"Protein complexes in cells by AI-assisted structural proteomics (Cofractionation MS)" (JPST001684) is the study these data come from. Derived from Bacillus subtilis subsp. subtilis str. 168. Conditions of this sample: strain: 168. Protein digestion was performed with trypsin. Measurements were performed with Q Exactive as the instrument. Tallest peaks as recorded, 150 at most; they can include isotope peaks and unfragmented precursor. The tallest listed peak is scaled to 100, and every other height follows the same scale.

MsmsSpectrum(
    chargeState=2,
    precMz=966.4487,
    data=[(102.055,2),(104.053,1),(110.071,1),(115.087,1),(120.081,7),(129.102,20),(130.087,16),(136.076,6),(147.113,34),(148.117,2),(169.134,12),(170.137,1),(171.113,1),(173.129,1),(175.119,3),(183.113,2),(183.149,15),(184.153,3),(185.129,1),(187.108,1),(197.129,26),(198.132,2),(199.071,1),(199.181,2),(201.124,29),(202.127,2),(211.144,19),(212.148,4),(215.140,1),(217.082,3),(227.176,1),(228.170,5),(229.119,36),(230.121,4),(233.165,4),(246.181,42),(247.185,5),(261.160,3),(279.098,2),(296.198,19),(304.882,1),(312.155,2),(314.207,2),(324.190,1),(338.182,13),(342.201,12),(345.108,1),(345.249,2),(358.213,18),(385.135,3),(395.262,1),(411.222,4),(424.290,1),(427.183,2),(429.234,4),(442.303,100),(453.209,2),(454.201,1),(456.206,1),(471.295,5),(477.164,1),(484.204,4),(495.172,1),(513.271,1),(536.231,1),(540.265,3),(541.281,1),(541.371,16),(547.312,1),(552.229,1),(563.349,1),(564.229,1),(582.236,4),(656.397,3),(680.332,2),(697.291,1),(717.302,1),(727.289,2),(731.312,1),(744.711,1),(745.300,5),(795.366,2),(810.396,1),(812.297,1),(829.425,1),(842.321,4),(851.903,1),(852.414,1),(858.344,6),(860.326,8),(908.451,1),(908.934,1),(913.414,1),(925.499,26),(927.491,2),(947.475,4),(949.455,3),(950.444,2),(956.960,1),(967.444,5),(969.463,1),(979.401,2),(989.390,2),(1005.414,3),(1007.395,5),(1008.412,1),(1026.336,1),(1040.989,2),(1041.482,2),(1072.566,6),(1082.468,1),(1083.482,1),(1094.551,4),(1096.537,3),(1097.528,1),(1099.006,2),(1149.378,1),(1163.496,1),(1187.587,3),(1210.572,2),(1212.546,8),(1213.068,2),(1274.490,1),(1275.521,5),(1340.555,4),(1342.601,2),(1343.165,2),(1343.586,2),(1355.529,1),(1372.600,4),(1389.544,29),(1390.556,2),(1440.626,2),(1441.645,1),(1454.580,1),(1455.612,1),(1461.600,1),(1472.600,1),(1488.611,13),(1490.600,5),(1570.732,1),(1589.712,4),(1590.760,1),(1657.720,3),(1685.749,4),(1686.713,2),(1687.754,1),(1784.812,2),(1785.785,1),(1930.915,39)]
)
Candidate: DLLSEYDFPGDDVPVVK and an aluminium ion in place of three protons (+23.958 Da), position not fixed by the fragments (confidence 90%)
From protein: Elongation factor Tu (tuf, P33166); Species: Bacillus subtilis; Precursor neutral mass: 1930.883 Da
Fragment ions: 120.081 = imm. F, 129.102 = y1-H2O, 130.087 = y1-NH3, 136.076 = imm. Y, 147.113 = y1, 148.117 = y1 isotope, 169.134 = VP-CO internal, 170.137 = VP-CO internal isotope, 197.129 = VP internal, 198.132 = VP internal isotope, 199.181 = LL-CO internal, 201.124 = a2, 202.127 = a2 isotope, 227.176 = LL internal, 228.170 = y2-H2O, 229.119 = b2, 230.121 = b2 isotope, 246.181 = y2, 247.185 = y2 isotope, 279.098 = YD internal, 296.198 = VPV internal, 312.155 = DVP internal, 314.207 = a3, 324.190 = b3-H2O, 342.201 = b3, 345.249 = y3, 385.135 = PGDD internal, 411.222 = b4-H2O, 424.290 = y4-H2O, 427.183 = DDVP internal, 429.234 = b4, 442.303 = y4, 484.204 = PGDDV internal, 541.371 = y5, 564.229 = b5-H2O, 582.236 = b5, 656.397 = y6, 717.302 = a6, 727.289 = b6-H2O, 745.300 = b6, 842.321 = b7-H2O, 860.326 = b7, 908.934 = y16^2, 925.499 = y9, 979.401 = a8, 989.390 = b8-H2O, 1007.395 = b8, 1072.566 = y10, 1187.587 = y11, 1490.600 = b13, 1686.713 = b15, 1785.785 = b16